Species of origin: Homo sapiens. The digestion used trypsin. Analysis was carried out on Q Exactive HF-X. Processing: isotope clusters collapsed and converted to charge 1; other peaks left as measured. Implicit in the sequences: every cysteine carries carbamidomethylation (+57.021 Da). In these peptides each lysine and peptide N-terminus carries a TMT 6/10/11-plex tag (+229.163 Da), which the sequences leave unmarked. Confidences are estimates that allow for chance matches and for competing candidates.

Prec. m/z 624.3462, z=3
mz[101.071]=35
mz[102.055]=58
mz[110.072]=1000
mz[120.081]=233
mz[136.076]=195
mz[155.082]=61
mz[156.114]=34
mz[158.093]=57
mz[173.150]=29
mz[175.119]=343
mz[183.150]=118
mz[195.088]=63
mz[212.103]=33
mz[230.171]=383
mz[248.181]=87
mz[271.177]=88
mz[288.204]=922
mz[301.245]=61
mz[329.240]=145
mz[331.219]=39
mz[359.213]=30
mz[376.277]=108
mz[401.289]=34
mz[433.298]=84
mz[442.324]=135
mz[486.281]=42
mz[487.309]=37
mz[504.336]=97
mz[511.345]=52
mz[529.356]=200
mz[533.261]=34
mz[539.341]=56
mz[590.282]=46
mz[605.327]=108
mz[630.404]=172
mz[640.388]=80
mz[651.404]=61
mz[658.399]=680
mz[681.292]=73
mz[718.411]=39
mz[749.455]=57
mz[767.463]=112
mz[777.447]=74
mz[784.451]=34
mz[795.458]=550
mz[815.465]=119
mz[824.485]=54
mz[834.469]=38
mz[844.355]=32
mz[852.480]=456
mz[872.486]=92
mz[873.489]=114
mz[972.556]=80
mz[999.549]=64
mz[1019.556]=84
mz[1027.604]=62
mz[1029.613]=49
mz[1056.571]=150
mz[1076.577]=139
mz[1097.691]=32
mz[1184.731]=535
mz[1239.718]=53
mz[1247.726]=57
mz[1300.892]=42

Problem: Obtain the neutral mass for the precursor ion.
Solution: 1870.017 Da, found by subtracting 1.00728 from the m/z and multiplying the difference by 3.

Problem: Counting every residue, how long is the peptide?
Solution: Residues: 15.

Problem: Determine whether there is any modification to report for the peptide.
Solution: No.

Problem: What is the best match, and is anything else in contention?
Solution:
- VLSEHGFGPITTDIR (99%)

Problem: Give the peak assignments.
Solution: 102.055 imm E, 110.072 imm H, 120.081 imm F, 155.082 internal GP, 158.093 y1-NH3, 175.119 y1, 195.088 internal HG, 230.171 tag ion, 271.177 y2-NH3, 288.204 y2, 301.245 a1, 329.240 b1, 442.324 b2, 511.345 b3-H2O, 529.356 b3, 605.327 y5, 630.404 a4, 640.388 b4-H2O, 658.399 b4, 718.411 y6, 767.463 a5, 777.447 b5-H2O, 795.458 b5, 815.465 y7, 824.485 a6, 834.469 b6-H2O, 852.480 b6, 872.486 y8, 999.549 b7, 1019.556 y9, 1056.571 b8, 1076.577 y10

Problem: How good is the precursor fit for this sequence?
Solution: Expected m/z 624.3457; deviation +0.9 ppm.

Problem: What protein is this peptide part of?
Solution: Mitochondrial peptide methionine sulfoxide reductase (MSRA, Q9UJ68), residues 182 to 196.

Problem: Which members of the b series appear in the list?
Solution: b1, b2, b3, b4, b5, b6, b7 and b8.